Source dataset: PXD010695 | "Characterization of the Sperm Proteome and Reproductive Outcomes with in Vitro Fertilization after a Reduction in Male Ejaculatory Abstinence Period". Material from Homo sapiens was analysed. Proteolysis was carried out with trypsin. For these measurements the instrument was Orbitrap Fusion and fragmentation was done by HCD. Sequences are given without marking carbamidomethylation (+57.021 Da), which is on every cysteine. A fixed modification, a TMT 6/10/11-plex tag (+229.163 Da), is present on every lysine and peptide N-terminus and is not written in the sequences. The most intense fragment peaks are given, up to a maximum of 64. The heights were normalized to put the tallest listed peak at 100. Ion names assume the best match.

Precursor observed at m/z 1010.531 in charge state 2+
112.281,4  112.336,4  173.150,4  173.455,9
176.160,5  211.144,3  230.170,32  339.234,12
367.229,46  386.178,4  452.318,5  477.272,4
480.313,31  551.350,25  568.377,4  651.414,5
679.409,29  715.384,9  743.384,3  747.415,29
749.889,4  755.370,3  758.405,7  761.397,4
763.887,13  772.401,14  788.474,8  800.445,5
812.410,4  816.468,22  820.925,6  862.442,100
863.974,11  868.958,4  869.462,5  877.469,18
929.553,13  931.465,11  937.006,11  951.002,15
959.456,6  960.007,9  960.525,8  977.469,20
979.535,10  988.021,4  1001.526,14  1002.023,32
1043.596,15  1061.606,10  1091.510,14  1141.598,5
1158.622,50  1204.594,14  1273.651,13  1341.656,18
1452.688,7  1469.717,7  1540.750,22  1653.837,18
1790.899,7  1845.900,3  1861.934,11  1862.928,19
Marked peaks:
* 862.442 = y7
* 1158.622 = b8
* 367.229 = b1
* 230.170 = cleaved tag
* 1002.023 = precursor-NH3^2+
* 480.313 = b2
* 747.415 = y6
* 679.409 = b4
* 551.350 = b3
* 1540.750 = y13
* 816.468 = b5
* 977.469 = y8
* 877.469 = b13^2+
* 1341.656 = y11
* 1653.837 = y14
* 1043.596 = b7
* 951.002 = b14^2+
* 1001.526 = precursor-H2O^2+
* 1091.510 = y9
* 1204.594 = y10
* 772.401 = b11^2+
* 929.553 = b6
* 1273.651 = b9
* 763.887 = b11-NH3^2+
* 339.234 = a1
* 715.384 = b10^2+
* 788.474 = a5
* 1469.717 = y12
* 1452.688 = y12-NH3
* 820.925 = b12^2+
* 959.456 = y8-H2O
* 452.318 = a2
* 869.462 = b13-NH3^2+ M+1
* 651.414 = a4
* 1141.598 = b8-NH3
* 386.178 = int DRN
* 812.410 = b12-NH3^2+
* 477.272 = y4
* 868.958 = b13-NH3^2+
* 211.144 = int PL
Candidate peptides: {"HLAQHLNN(deam)DRNPLFT": 0.99}
Modifications: deamidation on N8
Chemical formula: C86[13C]4H139N26[15N]O26
Share of listed intensity explained: 81%
Neutral mass: 2019.047 Da